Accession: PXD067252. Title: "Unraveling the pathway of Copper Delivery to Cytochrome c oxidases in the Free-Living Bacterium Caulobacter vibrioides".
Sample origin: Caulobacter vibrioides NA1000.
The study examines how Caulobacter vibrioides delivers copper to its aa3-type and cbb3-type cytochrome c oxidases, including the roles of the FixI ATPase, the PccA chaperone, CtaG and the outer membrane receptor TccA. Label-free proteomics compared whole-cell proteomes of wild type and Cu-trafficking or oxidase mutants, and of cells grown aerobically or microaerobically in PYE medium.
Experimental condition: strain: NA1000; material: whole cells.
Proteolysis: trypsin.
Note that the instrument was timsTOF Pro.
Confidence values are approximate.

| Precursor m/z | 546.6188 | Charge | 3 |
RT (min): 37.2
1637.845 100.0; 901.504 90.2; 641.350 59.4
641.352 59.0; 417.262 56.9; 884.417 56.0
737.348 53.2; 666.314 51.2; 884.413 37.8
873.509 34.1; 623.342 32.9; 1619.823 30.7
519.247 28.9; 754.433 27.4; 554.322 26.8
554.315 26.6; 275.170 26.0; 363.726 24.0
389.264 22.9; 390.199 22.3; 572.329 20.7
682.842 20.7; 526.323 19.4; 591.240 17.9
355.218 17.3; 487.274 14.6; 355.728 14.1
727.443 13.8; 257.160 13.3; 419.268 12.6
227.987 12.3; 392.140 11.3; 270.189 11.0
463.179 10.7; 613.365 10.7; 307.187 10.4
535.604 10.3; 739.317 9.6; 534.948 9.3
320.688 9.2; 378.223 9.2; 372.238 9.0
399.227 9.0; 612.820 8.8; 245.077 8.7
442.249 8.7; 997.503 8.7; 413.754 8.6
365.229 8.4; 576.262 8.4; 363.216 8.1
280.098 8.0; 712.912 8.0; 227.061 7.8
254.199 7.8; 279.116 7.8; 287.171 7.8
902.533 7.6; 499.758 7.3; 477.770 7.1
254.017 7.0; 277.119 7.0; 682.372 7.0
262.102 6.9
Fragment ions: 245.077 [ED internal] | 257.160 [y2-H2O] | 270.189 [b2] | 275.170 [y2] | 277.119 [FE internal] | 389.264 [a3] | 390.199 [y3] | 417.262 [b3] | 442.249 [b7-H2O^2+] | 477.770 [b8-H2O^2+] | 519.247 [y4] | 526.323 [a4] | 554.322 [b4] | 623.342 [b5-H2O] | 641.352 [b5] | 666.314 [y5] | 737.348 [y6] | 754.433 [b6] | 873.509 [a7] | 884.413 [y7] | 901.504 [b7] | 997.503 [y8] | 1637.845 [p]
Candidates: {"RLFHSLFAFEDQK": "very strong"}
Calculated monoisotopic mass: 1636.8362 Da
Bonds covered: 10 of 12
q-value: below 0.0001
Observed mass: 1636.835 Da